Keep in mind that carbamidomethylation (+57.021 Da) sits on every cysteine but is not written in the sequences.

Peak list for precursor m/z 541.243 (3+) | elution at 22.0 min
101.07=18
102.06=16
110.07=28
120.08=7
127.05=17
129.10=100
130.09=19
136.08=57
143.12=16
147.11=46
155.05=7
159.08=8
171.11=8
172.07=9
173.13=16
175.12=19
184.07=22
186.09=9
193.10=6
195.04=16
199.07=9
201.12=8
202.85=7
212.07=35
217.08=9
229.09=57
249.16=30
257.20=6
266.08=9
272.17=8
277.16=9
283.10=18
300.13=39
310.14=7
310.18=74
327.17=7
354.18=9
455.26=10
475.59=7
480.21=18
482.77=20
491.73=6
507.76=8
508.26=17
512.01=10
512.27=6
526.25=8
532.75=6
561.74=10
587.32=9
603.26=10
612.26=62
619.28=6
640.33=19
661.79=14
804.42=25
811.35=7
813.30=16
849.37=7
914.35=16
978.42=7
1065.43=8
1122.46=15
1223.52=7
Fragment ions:
147.11,y1 +K
310.18,y2 +Y
526.25,y4 +TD
849.37,y7 +DAH
978.42,y8 +E
1122.46,y10 +GS
561.74,y10++
1223.52,y11 +T
612.26,y11++
661.79,y12++ +V
229.09,b2 +NN
300.13,b3 +A
129.10,y1-H2O
130.09,y1-NH3
603.26,y11-H2O++
212.07,b2-NH3
283.10,b3-NH3
143.12,internal AV-CO
159.08,internal TG
171.11,internal AV
173.13,internal VT-CO
186.09,internal NA
199.07,internal SE-H2O
201.12,internal VT
217.08,internal SE
102.06,immonium E
110.07,immonium H
136.08,immonium Y
ID: NNAVTGSEDAHTDYK (firm)
Mods: none
Bonds covered: 9 of 14
Protein: UDP-N-acetylglucosamine transferase subunit ALG13 (ALG13, Q9NP73)
Protein positions: 397-411
Protein's organism: Homo sapiens
Precursor neutral mass: 1620.707 Da

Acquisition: The sample originates from Homo sapiens. Sample details: strain: HEK293T; medium: DMEM with 10% fetal calf serum and 2 mM glutamine; method: Q Exactive, HCD, label-free. Digestion enzyme: trypsin. Frag. method: HCD.